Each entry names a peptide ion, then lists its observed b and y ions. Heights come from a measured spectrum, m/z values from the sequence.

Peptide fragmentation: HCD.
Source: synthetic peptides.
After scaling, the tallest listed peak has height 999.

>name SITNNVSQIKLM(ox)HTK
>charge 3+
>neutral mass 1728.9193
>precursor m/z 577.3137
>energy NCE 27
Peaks
147.113 32 y1
201.123 166 b2
302.171 12 b3
385.219 12 y3
507.792 10 y8^2
532.255 9 y4
551.308 77 y9^2
600.842 60 y10^2
645.339 8 y5
657.864 109 y11^2
714.885 153 y12^2
765.409 999 y13^2
773.434 35 y6
1101.609 33 y9

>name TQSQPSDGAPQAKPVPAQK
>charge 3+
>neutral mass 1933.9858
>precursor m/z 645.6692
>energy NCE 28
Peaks
147.113 26 y1
230.114 376 b2
275.171 16 y2
317.146 67 b3
443.261 73 y4
445.204 63 b4
532.317 57 y10^2
596.346 61 y12^2
629.289 34 b6
639.382 56 y6
697.375 47 y14^2
745.902 999 y15^2
767.477 22 y7
809.931 37 y16^2
853.447 451 y17^2
1063.626 68 y10
1490.796 22 y15

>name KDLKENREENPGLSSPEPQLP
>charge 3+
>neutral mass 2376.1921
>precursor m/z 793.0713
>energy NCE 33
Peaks
116.071 890 y1
229.155 317 y2
244.129 99 b2
454.266 99 y4
628.815 77 b10^2
677.341 62 b11^2
705.852 221 b12^2
762.394 408 b13^2
805.910 226 b14^2
849.426 485 b15^2
897.953 93 b16^2
962.474 999 b17^2
1075.030 304 b19^2
1131.572 86 b20^2
1256.623 134 b10

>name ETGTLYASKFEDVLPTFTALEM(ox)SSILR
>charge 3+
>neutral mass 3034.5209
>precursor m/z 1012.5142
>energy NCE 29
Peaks
175.119 228 y1
231.098 49 b2
288.203 245 y2
389.167 62 b4
401.287 140 y3
488.319 171 y4
502.251 98 b5
575.351 201 y5
642.337 60 y11^2
665.314 87 b6
671.812 361 b12^2
721.346 197 b13^2
722.387 334 y6
736.351 100 b7
741.387 963 y13^2
777.888 48 b14^2
797.929 175 y14^2
823.383 61 b8
826.414 35 b15^2
851.429 594 y7
951.478 53 b9
964.513 539 y8
969.498 30 y17^2
1035.550 518 y9
1098.547 76 b10
1136.598 494 y10
1227.589 69 b11
1267.646 38 y22^2
1283.666 207 y11
1342.616 230 b12
1384.714 148 y12
1441.685 189 b13
1481.767 999 y13
1554.769 460 b14
1594.851 41 y14

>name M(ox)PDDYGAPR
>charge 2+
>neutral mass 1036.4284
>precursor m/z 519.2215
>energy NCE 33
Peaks
175.119 141 y1
245.095 153 b2
272.172 508 y2
282.150 15 y5^2
343.209 151 y3
360.122 59 b3
400.230 999 y4
445.704 549 y8^2
475.149 86 b4
563.294 561 y5
638.213 20 b5
678.321 525 y6
766.271 18 b7
793.348 594 y7
890.400 496 y8